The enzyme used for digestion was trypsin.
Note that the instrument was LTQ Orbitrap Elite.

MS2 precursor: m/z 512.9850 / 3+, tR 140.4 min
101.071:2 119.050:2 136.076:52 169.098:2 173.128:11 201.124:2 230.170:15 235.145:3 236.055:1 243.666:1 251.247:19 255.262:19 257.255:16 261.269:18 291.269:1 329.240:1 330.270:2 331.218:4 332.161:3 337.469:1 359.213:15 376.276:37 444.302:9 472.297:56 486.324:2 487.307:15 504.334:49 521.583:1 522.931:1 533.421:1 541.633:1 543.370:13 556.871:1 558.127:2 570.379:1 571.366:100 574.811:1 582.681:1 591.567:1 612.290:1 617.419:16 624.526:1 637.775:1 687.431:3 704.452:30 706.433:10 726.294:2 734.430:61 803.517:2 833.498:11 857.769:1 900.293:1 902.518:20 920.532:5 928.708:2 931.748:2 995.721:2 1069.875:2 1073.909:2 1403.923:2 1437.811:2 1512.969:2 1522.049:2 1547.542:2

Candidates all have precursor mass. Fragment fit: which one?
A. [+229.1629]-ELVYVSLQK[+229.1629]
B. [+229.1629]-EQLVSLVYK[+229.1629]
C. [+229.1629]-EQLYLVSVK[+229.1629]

Answer: A
Matched b and y ions stand at 11 for A, 2 for B and 2 for C.

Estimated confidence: almost certain
Peaks accounted for: 101.071 is Q immonium; 136.076 is Y immonium; 173.128 is int. SL-CO; 201.124 is int. SL; 230.170 is tag ion; 331.218 is a1; 359.213 is b1; 376.276 is y1; 444.302 is a2; 472.297 is b2; 486.324 is y2-H2O; 487.307 is y2-NH3; 504.334 is y2; 543.370 is a3; 571.366 is b3; 617.419 is y3; 687.431 is y4-NH3; 704.452 is y4; 706.433 is a4; 734.430 is b4; 803.517 is y5; 833.498 is b5; 902.518 is b6-H2O; 920.532 is b6